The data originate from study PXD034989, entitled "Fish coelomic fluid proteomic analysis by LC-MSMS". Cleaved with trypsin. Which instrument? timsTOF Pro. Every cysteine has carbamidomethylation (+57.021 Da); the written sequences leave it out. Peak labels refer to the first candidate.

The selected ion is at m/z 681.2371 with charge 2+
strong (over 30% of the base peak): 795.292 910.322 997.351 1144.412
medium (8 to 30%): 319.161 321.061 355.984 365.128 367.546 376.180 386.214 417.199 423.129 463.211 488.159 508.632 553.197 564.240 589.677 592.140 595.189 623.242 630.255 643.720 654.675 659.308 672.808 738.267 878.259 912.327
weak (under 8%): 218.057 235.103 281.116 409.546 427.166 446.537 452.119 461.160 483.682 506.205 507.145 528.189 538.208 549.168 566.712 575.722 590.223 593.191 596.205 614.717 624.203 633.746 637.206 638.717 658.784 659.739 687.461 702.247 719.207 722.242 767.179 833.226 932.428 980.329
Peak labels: 319.161: y3 +GDK | 376.180: y4 +G | 463.211: y5 +S | 623.242: y6 +C | 738.267: y7 +D | 795.292: y8 +G | 910.322: y9 +D | 997.351: y10 +S | 1144.412: y11 +F | 218.057: b2 +GC | 365.128: b3 +F | 624.203: b6 +SDG | 980.329: y10-NH3 | 643.720: y12-H2O²⁺ | 549.168: b5-H2O
Rank 1: GCFSDGDCSGGDK
Confidence: 0.99
Could also be: -
Modified residues: only the fixed ones; Share of listed intensity explained: 50%; Bond coverage: 9 of 12; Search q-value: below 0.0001